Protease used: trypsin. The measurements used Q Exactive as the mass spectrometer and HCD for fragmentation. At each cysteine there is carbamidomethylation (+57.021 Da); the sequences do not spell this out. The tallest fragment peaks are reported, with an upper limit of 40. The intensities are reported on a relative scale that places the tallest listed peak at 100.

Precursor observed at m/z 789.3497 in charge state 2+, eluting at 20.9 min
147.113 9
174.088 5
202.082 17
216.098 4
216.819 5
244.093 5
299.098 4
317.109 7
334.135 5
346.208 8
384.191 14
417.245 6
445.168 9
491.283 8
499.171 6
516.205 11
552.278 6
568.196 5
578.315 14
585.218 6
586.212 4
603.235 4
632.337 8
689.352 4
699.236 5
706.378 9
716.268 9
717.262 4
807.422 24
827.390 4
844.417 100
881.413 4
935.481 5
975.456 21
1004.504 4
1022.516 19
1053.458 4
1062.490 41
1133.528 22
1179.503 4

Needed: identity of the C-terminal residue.
Lysine (K)

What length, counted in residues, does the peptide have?
15 residues long.

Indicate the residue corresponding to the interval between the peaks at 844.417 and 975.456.
The step is 131.039; methionine (M) has residue mass 131.040 and matches it.

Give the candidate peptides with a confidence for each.
NSDQASMPDNTAAQK
Reliability: 99%

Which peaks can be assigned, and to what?
147.11 -> y1; 174.09 -> a2; 202.08 -> b2; 216.10 -> internal-NT; 244.09 -> internal-DQ; 299.10 -> b3-H2O; 317.11 -> b3; 346.21 -> y3; 417.25 -> y4; 445.17 -> b4; 516.21 -> b5; 586.21 -> b6-NH3; 603.24 -> b6; 632.34 -> y6; 716.27 -> b7-H2O; 827.39 -> y8-NH3; 844.42 -> y8; 975.46 -> y9; 1062.49 -> y10; 1133.53 -> y11
Further peaks fit a co-eluting peptide: APNTPASGANGDGSM[Oxidation]SQTQSGSTVK (3+, m/z 789.35): 384.19 -> b4; 491.28 -> y5; 552.28 -> b6; 578.32 -> y6; 706.38 -> y7; 807.42 -> y8; 881.41 -> b10; 935.48 -> y9; 1022.52 -> y10; 1053.46 -> b12